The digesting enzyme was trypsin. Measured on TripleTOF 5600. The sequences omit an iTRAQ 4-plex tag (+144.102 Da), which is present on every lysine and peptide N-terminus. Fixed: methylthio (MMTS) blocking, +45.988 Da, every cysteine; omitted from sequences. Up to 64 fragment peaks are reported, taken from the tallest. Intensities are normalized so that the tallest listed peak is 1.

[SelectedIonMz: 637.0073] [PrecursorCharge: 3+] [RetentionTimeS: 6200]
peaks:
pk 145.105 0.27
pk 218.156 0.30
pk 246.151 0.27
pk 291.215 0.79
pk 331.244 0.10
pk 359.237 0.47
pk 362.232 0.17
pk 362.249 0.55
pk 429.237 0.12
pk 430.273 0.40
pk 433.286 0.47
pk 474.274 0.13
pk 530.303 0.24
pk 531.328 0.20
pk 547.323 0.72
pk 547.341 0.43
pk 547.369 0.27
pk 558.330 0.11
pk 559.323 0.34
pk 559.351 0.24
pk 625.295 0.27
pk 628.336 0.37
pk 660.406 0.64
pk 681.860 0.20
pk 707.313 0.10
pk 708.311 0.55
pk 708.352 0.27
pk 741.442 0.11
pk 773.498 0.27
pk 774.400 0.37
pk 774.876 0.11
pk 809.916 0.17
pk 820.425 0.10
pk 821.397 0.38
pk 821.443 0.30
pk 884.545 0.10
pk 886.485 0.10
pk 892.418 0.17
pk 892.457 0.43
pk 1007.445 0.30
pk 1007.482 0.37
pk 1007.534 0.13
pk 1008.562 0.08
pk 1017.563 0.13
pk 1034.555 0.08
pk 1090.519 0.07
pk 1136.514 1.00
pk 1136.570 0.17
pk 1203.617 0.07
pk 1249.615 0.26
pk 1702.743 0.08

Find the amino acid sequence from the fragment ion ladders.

The precursor has m/z 637.0073 and charge 3+, which gives a neutral mass of 1908.000 Da.

Here is the y series, read from the C-terminus and starting from water plus a proton (19.018):
y1 291.215: +272.197 = K(+144.10)
y2 362.249: +71.034 = A
y3 433.286: +71.037 = A
y4 547.341: +114.055 = N
y5 660.406: +113.065 = L/I
y6 773.498: +113.092 = L/I
y8 1017.563: +244.065 = tentatively D + E, order unknown
Difference between MH+ and the last y ion: 891.44 = a gap, not read here

b ions: N-terminus first, starting mass one proton (1.007):
b1 246.151: +245.144 = T with the terminal +144.10
b2 359.237: +113.086 = L/I
b3 430.273: +71.036 = A
b4 559.323: +129.050 = E
b5 708.311: +148.988 = C(+45.99)
b6 821.397: +113.086 = L/I
b7 892.418: +71.021 = A

Partial sequence: TLAECLA(244.065 Da)LLNAAK. Read L as L or I.

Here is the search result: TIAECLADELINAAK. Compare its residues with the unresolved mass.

The gap of 244.065 is DE, calculated 244.070.
The whole peptide comes to 1907.994 Da, against 1908.000 measured.

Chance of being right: 0.99
Peak assignments:
  291.215 y1
  362.249 y2
  433.286 y3
  547.341 y4
  660.406 y5
  773.498 y6
  1017.563 y8
  246.151 b1
  359.237 b2
  430.273 b3
  559.323 b4
  708.311 b5
  821.397 b6
  892.418 b7
  1007.482 b8
  1136.514 b9
  1249.615 b10
  530.303 y4-NH3
  884.545 y7-H2O
  331.244 a2